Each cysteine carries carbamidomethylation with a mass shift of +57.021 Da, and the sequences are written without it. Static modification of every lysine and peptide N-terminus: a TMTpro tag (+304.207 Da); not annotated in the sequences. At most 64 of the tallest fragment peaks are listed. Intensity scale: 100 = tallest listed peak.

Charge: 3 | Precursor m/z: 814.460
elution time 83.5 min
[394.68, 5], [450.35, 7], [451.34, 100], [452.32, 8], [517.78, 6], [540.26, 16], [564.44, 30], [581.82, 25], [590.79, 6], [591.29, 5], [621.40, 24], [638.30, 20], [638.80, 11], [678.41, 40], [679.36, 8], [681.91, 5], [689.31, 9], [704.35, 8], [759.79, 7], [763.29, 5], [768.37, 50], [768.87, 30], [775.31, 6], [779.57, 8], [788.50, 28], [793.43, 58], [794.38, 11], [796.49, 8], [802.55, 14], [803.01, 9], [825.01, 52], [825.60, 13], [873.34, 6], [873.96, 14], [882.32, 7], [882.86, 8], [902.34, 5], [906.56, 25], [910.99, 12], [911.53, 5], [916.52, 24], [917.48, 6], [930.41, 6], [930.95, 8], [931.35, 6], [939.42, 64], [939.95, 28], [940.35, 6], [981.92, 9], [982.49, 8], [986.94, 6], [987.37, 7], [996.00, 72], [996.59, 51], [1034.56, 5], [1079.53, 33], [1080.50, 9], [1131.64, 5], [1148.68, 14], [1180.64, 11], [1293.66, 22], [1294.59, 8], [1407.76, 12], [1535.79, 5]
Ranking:
- AGQQVQYTLNQLDGGLK	0.50
- AGQQVQYTLNQIDGGLK	0.50
The sequence fits with Ile and with Leu.
Observed mass: 2440.358 Da
Interpreted peaks, assuming the first: 451.34 = y1 | 564.44 = y2 | 621.40 = y3 | 678.41 = y4 | 793.43 = y5 | 906.56 = y6 | 1034.56 = y7 | 517.78 = y7++ | 1148.68 = y8 | 681.91 = y10++ | 763.29 = y11++ | 689.31 = b4 | 788.50 = b5 | 916.52 = b6 | 1079.53 = b7 | 540.26 = b7++ | 1180.64 = b8 | 590.79 = b8++ | 1293.66 = b9 | 1407.76 = b10 | 704.35 = b10++ | 1535.79 = b11 | 768.37 = b11++ | 825.01 = b12++ | 882.86 = b13++ | 910.99 = b14++ | 939.42 = b15++ | 996.00 = b16++ | 1131.64 = y8-NH3 | 581.82 = b8-H2O++ | 638.30 = b9-H2O++ | 930.41 = b15-H2O++ | 986.94 = b16-H2O++ | 873.96 = b13-H2O++ or b13-NH3++ | 452.32 = y1 M+1 | 679.36 = y4 M+1 | 794.38 = y5 M+1 | 917.48 = b6 M+1 | 1080.50 = b7 M+1 | 1294.59 = b9 M+1

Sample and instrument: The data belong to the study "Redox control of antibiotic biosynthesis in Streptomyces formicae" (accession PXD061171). Taxonomy: Streptomyces formicae. The peptides come from proteins digested with trypsin. Fragmentation by CID; spectra measured on Orbitrap Eclipse. Fragments were measured at unit resolution, so match them within 0.5 m/z.